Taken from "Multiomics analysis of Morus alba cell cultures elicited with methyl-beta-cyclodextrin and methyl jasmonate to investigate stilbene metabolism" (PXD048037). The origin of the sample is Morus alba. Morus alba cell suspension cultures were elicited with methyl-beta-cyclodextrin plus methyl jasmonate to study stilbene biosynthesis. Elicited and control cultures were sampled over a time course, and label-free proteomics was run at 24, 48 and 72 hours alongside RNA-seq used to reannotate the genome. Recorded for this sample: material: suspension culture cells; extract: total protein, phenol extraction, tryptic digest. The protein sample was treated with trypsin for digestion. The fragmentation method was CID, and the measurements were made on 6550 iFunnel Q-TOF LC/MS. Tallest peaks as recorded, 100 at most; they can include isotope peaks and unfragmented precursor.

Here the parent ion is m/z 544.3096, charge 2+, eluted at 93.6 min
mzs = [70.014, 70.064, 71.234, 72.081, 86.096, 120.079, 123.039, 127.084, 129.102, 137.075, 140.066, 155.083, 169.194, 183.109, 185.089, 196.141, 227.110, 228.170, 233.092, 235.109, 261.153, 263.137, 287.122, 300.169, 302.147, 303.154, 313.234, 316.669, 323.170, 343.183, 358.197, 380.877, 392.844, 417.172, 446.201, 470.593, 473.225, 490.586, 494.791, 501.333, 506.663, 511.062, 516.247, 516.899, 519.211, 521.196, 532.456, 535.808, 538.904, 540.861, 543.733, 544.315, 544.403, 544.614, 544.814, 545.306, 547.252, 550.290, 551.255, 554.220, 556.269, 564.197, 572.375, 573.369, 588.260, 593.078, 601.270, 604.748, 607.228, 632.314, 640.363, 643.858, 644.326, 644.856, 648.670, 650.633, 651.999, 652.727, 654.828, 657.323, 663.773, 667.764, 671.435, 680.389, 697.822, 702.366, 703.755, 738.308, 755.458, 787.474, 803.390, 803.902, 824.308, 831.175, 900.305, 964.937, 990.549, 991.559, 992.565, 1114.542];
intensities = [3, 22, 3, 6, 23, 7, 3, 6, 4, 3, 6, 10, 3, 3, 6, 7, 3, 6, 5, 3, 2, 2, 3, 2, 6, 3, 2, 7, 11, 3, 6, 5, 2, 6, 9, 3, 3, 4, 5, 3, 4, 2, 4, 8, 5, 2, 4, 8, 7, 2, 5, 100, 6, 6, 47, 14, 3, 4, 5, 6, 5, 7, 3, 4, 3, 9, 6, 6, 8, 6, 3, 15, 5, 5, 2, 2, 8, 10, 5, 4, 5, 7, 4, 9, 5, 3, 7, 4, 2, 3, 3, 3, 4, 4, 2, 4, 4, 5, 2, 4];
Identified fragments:
501.33	y5
572.38	y6 +A
671.44	y7 +V
990.55	y10 +GFD
155.08	b2 +PG
302.15	b3 +F
417.17	b4 +D
516.25	b5 +V
129.10	y1-H2O
228.17	y2-H2O
127.08	a2
535.81	p-NH3^2
70.06	imm. P
72.08	imm. V
120.08	imm. F
Match: PGFDVAGVVVK
Estimated confidence: 85%
Chemical formula: C51H82N12O14
Calculated monoisotopic mass: 1086.6073 Da
Intensity explained: 15%
Precursor neutral mass: 1086.605 Da
Residues whose order the peaks leave open: G7-K11